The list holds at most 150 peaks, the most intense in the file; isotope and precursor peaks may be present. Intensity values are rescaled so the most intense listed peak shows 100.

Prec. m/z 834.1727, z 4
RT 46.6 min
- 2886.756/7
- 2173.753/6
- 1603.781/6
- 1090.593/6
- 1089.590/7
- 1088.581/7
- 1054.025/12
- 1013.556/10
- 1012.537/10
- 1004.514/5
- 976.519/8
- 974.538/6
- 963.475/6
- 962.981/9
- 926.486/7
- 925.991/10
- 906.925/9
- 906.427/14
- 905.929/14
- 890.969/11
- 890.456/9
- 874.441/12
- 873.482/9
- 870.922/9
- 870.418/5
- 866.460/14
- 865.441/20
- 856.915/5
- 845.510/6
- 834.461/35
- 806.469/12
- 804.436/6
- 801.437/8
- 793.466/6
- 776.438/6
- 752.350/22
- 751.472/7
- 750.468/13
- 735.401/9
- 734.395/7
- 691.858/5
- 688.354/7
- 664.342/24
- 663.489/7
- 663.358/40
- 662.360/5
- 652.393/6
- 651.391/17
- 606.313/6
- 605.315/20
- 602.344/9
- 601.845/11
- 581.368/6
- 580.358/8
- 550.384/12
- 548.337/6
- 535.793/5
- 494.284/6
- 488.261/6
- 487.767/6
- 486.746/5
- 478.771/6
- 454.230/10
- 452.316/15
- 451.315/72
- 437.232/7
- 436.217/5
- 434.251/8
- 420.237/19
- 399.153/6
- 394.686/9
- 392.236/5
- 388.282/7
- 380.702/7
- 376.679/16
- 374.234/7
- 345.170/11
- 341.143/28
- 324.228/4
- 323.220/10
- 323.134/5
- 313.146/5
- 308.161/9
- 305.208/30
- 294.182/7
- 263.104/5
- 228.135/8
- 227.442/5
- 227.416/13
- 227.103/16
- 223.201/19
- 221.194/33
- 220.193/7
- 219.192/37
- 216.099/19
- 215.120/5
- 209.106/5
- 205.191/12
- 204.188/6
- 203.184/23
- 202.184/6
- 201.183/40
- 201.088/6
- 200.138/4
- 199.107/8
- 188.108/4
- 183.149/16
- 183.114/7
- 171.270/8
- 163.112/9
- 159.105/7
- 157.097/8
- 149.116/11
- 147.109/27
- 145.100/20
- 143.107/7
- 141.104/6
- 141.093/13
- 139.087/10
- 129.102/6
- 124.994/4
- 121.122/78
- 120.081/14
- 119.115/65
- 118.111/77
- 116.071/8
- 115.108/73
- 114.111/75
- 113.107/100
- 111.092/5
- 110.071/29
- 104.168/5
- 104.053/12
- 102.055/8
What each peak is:
ion	m/z
y1 +K(+304.21)	451.315
y2 +V	550.384
y4 +EN	793.466
y13(2+)	866.460
b1 +(+304.21)-D	420.237
b3 +GQ	605.315
b4 +M(+15.99)	752.350
b5 +L	865.441
b14(2+)	905.929
y4-NH3	776.438
b4-CH4SO	688.354
b5-CH4SO	801.437
E immonium	102.055
M immonium	104.053
H immonium	110.071
intact tag	305.208
reporter ion	113.107
reporter ion	114.111
reporter ion	115.108
reporter ion	118.111
reporter ion	119.115
reporter ion	121.122
y1+i	452.316
b3+i	606.313
b14(2+)+i	906.427
b14(2+)+2i	906.925
First choice: (+304.21)-DGQM(+15.99)LPGEDEPLHALVTANTMENVK(+304.21) 90%
Modified residues: an iTRAQ 8-plex tag on the N-terminus, oxidation on M4 and an iTRAQ 8-plex tag on K25
Elemental formula: C128[13C]14H233N37[15N]2O48S2
Share of listed intensity explained: 43%
Source protein: Splicing factor 1 (SF1, A0A8C2XSK2)
Residues whose order the peaks leave open: G2-Q3, P6-L12, H13-A14, L15-M21, E22-N23

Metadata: The biological material was derived from Capra hircus. Recorded for this sample: strain: Anhui white goat; material: ovary; itraq mix: prepubertal and pubertal ovaries. Digestion was done with trypsin. Spectrometer: Q Exactive HF.